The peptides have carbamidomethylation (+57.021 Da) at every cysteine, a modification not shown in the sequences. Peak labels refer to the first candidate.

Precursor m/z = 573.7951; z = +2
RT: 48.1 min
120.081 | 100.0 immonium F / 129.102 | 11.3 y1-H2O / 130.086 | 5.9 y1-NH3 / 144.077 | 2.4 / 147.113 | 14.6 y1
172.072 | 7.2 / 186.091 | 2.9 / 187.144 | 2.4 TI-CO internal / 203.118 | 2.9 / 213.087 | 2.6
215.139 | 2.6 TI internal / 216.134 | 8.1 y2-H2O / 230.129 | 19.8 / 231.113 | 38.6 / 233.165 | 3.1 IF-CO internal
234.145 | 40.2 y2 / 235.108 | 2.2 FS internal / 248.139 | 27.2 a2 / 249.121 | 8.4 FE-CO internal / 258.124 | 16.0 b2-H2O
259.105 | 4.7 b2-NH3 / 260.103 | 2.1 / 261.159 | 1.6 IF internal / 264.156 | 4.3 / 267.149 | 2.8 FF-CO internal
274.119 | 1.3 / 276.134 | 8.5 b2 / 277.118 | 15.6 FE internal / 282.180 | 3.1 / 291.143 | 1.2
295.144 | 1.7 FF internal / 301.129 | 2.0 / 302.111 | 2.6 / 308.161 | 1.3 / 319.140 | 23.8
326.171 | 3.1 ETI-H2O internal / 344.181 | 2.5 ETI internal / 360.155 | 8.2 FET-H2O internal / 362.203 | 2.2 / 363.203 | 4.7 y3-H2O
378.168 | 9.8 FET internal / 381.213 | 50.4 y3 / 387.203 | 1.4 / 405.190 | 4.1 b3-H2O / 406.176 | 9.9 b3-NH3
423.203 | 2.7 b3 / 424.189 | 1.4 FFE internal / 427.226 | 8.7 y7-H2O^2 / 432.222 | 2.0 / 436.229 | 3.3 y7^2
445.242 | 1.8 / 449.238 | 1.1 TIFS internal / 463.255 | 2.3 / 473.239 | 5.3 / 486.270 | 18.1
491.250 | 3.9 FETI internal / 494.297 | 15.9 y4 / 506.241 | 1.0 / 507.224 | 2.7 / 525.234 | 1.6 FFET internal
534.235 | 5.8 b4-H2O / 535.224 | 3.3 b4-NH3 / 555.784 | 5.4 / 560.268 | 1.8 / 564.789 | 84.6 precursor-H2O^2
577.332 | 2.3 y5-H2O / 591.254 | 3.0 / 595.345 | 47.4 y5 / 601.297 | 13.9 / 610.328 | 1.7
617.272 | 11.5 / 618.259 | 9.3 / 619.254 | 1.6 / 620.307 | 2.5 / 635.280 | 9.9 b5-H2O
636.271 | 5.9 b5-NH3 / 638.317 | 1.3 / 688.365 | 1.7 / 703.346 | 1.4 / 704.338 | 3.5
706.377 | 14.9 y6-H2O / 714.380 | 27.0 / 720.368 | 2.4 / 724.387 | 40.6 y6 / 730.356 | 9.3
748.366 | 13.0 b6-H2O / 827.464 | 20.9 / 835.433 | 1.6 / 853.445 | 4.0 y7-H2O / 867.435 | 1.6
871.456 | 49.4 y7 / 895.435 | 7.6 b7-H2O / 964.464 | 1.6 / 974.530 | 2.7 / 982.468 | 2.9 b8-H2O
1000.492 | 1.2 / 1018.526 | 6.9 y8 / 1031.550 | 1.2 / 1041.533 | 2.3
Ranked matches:
1. QFFETIFSK (prob. 99%)
Mods: none
Formula: C56H79N11O15
Theoretical neutral mass: 1145.5757 Da
Mass error: -0.1 ppm
Cleavages seen: 8 of 8
Neutral mass: 1145.576 Da
Order taken from the database: none

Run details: Sample conditions: run type: standard. Fragmentation technique: HCD. The peptides are synthetic standards.